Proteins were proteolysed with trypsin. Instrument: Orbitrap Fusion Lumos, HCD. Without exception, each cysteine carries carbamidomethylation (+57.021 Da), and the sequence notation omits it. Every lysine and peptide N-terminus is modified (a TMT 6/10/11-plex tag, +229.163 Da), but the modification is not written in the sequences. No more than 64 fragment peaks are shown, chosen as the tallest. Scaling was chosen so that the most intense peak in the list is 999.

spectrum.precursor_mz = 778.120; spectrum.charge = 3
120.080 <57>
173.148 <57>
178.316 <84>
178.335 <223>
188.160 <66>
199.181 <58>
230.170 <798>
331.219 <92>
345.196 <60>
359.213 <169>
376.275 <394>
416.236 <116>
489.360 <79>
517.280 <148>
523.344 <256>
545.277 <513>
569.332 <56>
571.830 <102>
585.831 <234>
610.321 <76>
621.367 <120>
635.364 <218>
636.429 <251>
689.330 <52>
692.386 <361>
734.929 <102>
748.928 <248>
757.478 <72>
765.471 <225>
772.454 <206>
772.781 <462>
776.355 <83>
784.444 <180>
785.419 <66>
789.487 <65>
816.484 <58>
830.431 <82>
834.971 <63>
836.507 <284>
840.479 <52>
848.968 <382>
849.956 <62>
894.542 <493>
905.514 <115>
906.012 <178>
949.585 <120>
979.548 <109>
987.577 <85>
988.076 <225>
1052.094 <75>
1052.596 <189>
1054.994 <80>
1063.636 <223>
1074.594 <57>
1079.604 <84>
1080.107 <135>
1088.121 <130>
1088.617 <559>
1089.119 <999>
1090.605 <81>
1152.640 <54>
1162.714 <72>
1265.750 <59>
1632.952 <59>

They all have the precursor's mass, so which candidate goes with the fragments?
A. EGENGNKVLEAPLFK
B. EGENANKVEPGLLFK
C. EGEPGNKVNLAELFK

EGEPGNKVNLAELFK (C). The b and y ions that match come to 10 for A, 10 for B and 20 for C.

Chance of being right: 0.99
Assigned peaks:
- 230.170: tag ion
- 545.277: b3
- 894.542: y12++
- 376.275: y1
- 848.968: b12++
- 692.386: b9++
- 836.507: y5
- 523.344: y2
- 636.429: y3
- 748.928: b10++
- 585.831: b7++
- 765.471: y4
- 1063.636: y7
- 635.364: b8++
- 772.454: precursor-NH3+++
- 784.444: b11++
- 906.012: b13++ iso1
- 359.213: b1
- 517.280: a3
- 949.585: y6
- 416.236: b2
- 905.514: b13++
- 331.219: a1
- 987.577: y14++
- 1162.714: y8
- 120.080: immonium F
- 1152.640: b7-H2O